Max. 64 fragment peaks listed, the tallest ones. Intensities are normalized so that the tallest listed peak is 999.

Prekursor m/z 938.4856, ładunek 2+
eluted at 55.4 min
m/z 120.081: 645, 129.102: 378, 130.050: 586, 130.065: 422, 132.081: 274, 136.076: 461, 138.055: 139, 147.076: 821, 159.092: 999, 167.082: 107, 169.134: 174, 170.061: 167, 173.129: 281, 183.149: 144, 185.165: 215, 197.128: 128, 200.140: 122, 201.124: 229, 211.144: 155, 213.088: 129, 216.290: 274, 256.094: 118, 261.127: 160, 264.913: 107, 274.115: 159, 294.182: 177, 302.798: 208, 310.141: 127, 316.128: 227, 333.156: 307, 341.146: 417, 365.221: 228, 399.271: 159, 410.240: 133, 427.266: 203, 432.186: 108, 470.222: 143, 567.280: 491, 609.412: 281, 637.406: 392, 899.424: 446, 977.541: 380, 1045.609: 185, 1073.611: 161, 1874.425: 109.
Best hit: KANLPLPDQPPVASDWQ
Confidence: fairly high
Next best: n/a
Mods: none; Molecular formula: C85H130N22O26; Bonds covered: 6 of 16; Neutral mass: 1874.957 Da; Peptide ends: one end was not made by the enzyme
Identified fragments: y1-17 = 130.050, y1 = 147.076, Imm-W = 159.092, b2 = 200.140, int. PPV = 294.182, y2-17 = 316.128, y2 = 333.156, int. PDQ = 341.146, int. PPVA = 365.221, a4 = 399.271, b4-17 = 410.240, b4 = 427.266, int. PVASD = 470.222, int. PPVASD = 567.280, a6 = 609.412, b6 = 637.406, y8 = 899.424, b9 = 977.541

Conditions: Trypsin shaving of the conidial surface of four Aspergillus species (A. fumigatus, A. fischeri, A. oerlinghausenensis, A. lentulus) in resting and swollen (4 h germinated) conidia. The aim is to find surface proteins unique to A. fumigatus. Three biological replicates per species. Conditions of this sample: material: conidial surface peptides (trypsin shaving); medium: potato dextrose agar. Enzyme used for proteolysis: trypsin. The measurements were made on Q Exactive HF.